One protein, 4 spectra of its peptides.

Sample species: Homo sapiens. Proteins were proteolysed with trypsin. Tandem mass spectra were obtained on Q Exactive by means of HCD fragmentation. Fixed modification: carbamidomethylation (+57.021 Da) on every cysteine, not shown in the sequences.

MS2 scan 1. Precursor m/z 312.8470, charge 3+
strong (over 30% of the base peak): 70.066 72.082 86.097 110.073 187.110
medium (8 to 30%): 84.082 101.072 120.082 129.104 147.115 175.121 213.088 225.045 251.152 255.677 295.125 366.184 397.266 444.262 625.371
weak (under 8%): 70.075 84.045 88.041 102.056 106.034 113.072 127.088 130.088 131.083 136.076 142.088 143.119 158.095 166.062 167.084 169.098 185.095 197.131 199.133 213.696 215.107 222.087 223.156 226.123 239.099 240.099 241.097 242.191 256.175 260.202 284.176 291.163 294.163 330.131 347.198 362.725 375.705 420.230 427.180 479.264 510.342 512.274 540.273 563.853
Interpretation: PDVDLHLK, 0.99
Fragment matches: 147.115 [y1] | 260.202 [y2] | 397.266 [y3] | 199.133 [y3++] | 510.342 [y4] | 255.677 [y4++] | 625.371 [y5] | 362.725 [y6++] | 420.230 [y7++] | 213.088 [b2] | 427.180 [b4] | 540.273 [b5] | 129.104 [y1-H2O] | 130.088 [y1-NH3] | 185.095 [a2] | 512.274 [a5] | 223.156 [LH-CO internal] | 251.152 [LH internal] | 330.131 [DVD internal] | 479.264 [DLHL internal] | 70.066 [immonium P] | 72.082 [immonium V] | 84.082 [immonium K-NH3] | 86.097 [immonium L/I] | 88.041 [immonium D] | 110.073 [immonium H]

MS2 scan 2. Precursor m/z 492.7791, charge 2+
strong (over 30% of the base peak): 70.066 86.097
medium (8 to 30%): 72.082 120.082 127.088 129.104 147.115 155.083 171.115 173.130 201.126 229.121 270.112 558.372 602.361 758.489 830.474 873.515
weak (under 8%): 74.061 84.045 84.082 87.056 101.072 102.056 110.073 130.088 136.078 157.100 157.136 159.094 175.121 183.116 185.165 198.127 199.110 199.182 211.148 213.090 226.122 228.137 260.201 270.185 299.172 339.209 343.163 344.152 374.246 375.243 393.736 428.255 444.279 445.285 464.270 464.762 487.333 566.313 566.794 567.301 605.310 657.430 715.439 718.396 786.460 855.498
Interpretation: GPDLDLNLK, 0.99
Fragment matches: 147.115 [y1] | 260.201 [y2] | 374.246 [y3] | 487.333 [y4] | 602.361 [y5] | 715.439 [y6] | 830.474 [y7] | 464.270 [y8++] | 155.083 [b2] | 270.112 [b3] | 129.104 [y1-H2O] | 130.088 [y1-NH3] | 127.088 [a2] | 201.126 [DL-CO internal] | 213.090 [PD internal] | 228.137 [LN internal] | 229.121 [DL internal] | 344.152 [DLD internal] | 70.066 [immonium P] | 84.082 [immonium K-NH3] | 86.097 [immonium L/I] | 87.056 [immonium N]

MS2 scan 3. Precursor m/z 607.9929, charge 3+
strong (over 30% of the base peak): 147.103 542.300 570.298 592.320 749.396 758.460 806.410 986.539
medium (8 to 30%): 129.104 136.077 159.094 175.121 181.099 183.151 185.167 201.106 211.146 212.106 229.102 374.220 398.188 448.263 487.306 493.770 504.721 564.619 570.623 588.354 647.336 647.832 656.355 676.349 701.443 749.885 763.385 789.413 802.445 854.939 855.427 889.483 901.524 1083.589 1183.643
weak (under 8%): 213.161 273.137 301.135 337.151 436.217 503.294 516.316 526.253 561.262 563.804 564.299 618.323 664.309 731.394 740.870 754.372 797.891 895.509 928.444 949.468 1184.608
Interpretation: LPNWQGSGSHGLTIAQR, 0.99
Fragment matches: 175.121 [y1] | 374.220 [y3] | 487.306 [y4] | 588.354 [y5] | 701.443 [y6] | 758.460 [y7] | 895.509 [y8] | 448.263 [y8++] | 563.804 [y11++] | 1183.643 [y12] | 592.320 [y12++] | 656.355 [y13++] | 749.396 [y14++] | 806.410 [y15++] | 854.939 [y16++] | 570.298 [y16+++] | 211.146 [b2] | 561.262 [b11++] | 647.336 [y13-H2O++] | 647.832 [y13-NH3++] | 740.870 [y14-NH3++] | 797.891 [y15-NH3++] | 183.151 [a2] | 398.188 [PNW internal] | 159.094 [immonium W]

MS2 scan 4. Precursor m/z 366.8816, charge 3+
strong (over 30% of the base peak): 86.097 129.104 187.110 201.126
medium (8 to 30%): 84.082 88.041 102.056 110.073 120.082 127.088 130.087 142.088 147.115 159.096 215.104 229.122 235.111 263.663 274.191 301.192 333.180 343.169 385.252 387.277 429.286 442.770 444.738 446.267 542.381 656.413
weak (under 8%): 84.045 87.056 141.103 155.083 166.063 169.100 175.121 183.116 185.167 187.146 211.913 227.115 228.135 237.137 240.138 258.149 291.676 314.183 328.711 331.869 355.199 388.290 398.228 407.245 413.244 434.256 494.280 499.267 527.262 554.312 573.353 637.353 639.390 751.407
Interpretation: DVDLNLKGPK, 0.99
Fragment matches: 147.115 [y1] | 301.192 [y3] | 429.286 [y4] | 542.381 [y5] | 656.413 [y6] | 328.711 [y6++] | 385.252 [y7++] | 442.770 [y8++] | 215.104 [b2] | 129.104 [y1-H2O] | 130.087 [y1-NH3] | 639.390 [y6-NH3] | 434.256 [y8-NH3++] | 88.041 [a1] | 187.110 [a2] | 127.088 [GP-CO internal] | 155.083 [GP internal] | 201.126 [DL-CO internal] | 228.135 [LN internal] | 229.122 [DL internal] | 84.082 [immonium K-NH3] | 86.097 [immonium L/I] | 87.056 [immonium N]

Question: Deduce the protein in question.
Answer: Neuroblast differentiation-associated protein AHNAK (AHNAK, Q09666).